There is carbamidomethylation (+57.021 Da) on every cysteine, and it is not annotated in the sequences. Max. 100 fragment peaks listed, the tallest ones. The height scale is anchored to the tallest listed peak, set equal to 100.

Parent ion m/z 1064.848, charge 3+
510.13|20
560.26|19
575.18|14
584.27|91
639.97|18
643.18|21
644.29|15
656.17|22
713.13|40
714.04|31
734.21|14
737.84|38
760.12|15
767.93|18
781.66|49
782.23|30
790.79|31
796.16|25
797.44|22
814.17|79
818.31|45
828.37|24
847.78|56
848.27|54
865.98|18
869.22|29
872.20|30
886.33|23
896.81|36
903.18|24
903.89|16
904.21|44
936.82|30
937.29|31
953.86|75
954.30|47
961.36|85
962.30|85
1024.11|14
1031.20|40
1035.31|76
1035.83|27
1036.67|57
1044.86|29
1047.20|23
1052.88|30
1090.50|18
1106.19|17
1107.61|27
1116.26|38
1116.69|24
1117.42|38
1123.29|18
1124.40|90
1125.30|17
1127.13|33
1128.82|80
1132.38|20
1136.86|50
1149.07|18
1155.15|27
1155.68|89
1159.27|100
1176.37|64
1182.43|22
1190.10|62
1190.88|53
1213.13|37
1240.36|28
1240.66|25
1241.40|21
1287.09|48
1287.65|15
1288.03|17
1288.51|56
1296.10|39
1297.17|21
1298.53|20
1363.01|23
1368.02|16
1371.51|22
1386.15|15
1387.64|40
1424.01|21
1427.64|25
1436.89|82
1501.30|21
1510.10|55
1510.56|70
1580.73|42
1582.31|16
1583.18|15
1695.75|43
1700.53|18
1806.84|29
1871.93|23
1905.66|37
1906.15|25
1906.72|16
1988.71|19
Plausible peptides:
1. ALYSGM(+15.99)LNASGGVIDDLIVYYFTEDFFR (confidence 90%)
Calculated mass: 3191.5162 Da | Bonds covered: 12 of 27 | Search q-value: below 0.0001 | Protein match: Aminomethyltransferase (gcvT, Q8XD32) | Neutral mass: 3191.522 Da | Residues the ladder does not order: A1-A9, S10-D16
Assigned peaks: y4 (584.27), y5 (713.13), y6 (814.17), y7 (961.36), y8 (1124.40), y9 (1287.65), y19++ (1128.82), b9 (937.29), b16 (1580.73), b16++ (790.79), b17++ (847.78), b18 (1806.84), b18++ (904.21), b19++ (953.86), b20++ (1035.31), b21++ (1116.69), b22++ (1190.10), b23++ (1240.66), b25++ (1363.01), b27++ (1510.10), y20-H2O++ (1155.15), b7-H2O (734.21), b8-H2O (848.27), b21-H2O++ (1107.61), b24-H2O++ (1296.10), y8 isotope (1125.30)

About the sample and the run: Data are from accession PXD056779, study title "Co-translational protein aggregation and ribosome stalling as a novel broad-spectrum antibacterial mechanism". This sample is of Escherichia coli origin. Sample conditions: material: cells. Digestion enzyme: trypsin. The instrument used was LTQ Orbitrap Elite. Expect fragment mass errors of up to 0.5 m/z.